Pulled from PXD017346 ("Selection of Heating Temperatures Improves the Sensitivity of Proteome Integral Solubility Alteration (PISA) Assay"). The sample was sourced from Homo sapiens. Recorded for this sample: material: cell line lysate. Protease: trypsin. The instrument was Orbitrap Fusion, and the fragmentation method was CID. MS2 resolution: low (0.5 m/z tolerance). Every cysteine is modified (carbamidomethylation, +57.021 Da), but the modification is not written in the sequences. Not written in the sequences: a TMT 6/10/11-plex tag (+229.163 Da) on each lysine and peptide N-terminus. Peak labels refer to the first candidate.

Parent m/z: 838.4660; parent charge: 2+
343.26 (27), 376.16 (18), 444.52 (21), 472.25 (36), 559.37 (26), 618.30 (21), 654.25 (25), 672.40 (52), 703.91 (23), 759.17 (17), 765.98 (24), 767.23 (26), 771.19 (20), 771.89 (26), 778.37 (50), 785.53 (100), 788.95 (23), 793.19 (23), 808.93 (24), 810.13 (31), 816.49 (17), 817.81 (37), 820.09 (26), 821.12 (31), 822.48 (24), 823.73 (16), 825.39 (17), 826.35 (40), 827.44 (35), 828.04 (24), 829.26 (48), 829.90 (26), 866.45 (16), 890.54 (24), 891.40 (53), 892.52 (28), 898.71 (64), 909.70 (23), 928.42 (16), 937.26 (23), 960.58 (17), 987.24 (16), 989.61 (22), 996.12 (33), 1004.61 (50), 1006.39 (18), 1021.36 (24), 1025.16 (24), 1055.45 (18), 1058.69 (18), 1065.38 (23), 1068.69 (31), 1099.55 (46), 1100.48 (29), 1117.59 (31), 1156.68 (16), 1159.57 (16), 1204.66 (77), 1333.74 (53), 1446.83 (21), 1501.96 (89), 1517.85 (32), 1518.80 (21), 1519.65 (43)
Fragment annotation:
m/z 618.30: y5
m/z 778.37: y6
m/z 891.40: y7
m/z 1004.61: y8
m/z 1117.59: y9
m/z 1204.66: y10
m/z 1333.74: y11
m/z 343.26: b1
m/z 472.25: b2
m/z 559.37: b3
m/z 672.40: b4
m/z 785.53: b5
m/z 898.71: b6
m/z 1058.69: b7
m/z 1159.57: b8
m/z 1501.96: b11
m/z 829.26: p-H2O++
m/z 892.52: y7 13C
Candidate sequences:
1. LESLLLCTLNDR (confident)
PTMs: only the fixed ones | Calculated mass: 1674.9177 Da | Error: -0.2 ppm | Share of listed intensity explained: 43% | Cleavages seen: 9 of 11 | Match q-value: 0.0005 | Protein match: Ras GTPase-activating protein 1 (RASA1, P20936) | Residues: 765-776 | Taxon: Homo sapiens